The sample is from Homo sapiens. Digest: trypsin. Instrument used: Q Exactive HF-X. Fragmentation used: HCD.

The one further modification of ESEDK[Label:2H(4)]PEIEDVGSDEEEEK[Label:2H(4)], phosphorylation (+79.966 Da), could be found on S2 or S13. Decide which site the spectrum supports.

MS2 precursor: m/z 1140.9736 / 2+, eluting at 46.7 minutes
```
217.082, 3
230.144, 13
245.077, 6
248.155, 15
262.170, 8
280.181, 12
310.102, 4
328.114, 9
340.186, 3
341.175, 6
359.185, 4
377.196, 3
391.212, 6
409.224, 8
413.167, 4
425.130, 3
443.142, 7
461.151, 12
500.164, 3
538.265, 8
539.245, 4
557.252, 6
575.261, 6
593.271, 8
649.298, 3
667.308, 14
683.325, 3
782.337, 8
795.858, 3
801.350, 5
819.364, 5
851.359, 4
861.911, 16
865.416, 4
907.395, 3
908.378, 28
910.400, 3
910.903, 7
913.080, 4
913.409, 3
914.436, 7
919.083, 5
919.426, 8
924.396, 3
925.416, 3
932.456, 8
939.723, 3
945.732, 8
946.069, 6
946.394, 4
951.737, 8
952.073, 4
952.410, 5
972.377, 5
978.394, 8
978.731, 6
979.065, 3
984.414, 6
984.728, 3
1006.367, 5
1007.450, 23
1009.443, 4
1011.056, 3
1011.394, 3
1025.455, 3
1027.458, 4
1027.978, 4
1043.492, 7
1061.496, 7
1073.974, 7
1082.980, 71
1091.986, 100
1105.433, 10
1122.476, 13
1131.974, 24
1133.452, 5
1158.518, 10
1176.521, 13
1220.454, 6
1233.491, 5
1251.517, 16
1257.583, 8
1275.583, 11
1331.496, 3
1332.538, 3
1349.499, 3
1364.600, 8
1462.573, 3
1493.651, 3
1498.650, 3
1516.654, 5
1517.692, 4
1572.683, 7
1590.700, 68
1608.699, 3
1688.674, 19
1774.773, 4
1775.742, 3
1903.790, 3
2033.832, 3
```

The fragment evidence, b(4) at 461.151, b(10) at 1176.521 and y(14) at 1688.674, agrees with S13 but not with S2. Site assignment: S13 (ESEDK[Label:2H(4)]PEIEDVGS[Phospho]DEEEEK[Label:2H(4)]).

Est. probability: 99%
Peak identities: 280.181 -> y(2) | 409.224 -> y(3) | 538.265 -> y(4) | 667.308 -> y(5) | 782.337 -> y(6) | 1006.367 -> y(8) | 1105.433 -> y(9) | 1220.454 -> y(10) | 1349.499 -> y(11) | 1462.573 -> y(12) | 1688.674 -> y(14) | 910.903 -> y(15)++ | 217.082 -> b(2) | 461.151 -> b(4) | 593.271 -> b(5) | 819.364 -> b(7) | 932.456 -> b(8) | 1061.496 -> b(9) | 1176.521 -> b(10) | 1275.583 -> b(11) | 262.170 -> y(2)-H2O | 391.212 -> y(3)-H2O | 649.298 -> y(5)-H2O | 851.359 -> y(7)-H3PO4 | 908.378 -> y(8)-H3PO4 | 1007.450 -> y(9)-H3PO4 | 1122.476 -> y(10)-H3PO4 | 1251.517 -> y(11)-H3PO4 | 1331.496 -> y(11)-H2O | 1364.600 -> y(12)-H3PO4 | 1493.651 -> y(13)-H3PO4 | 1590.700 -> y(14)-H3PO4 | 795.858 -> y(14)-H3PO4++ | 861.911 -> y(15)-H3PO4++ | 919.426 -> y(16)-H3PO4++ | 1027.458 -> y(18)-H3PO4++ | 328.114 -> b(3)-H2O | 443.142 -> b(4)-H2O | 575.261 -> b(5)-H2O | 801.350 -> b(7)-H2O | 914.436 -> b(8)-H2O | 1043.492 -> b(9)-H2O | 1158.518 -> b(10)-H2O | 1257.583 -> b(11)-H2O | 1516.654 -> b(14)-H3PO4 | 1774.773 -> b(16)-H3PO4 | 1903.790 -> b(17)-H3PO4 | 952.410 -> b(17)-H3PO4++ | 1091.986 -> p-H3PO4++ | 1131.974 -> p-H2O++ | 245.077 -> internal ED | 248.155 -> internal DK[Label:2H(4)] | 340.186 -> internal PEI | 359.185 -> internal EDK[Label:2H(4)]-H2O | 377.196 -> internal EDK[Label:2H(4)] | 683.325 -> internal PEIEDV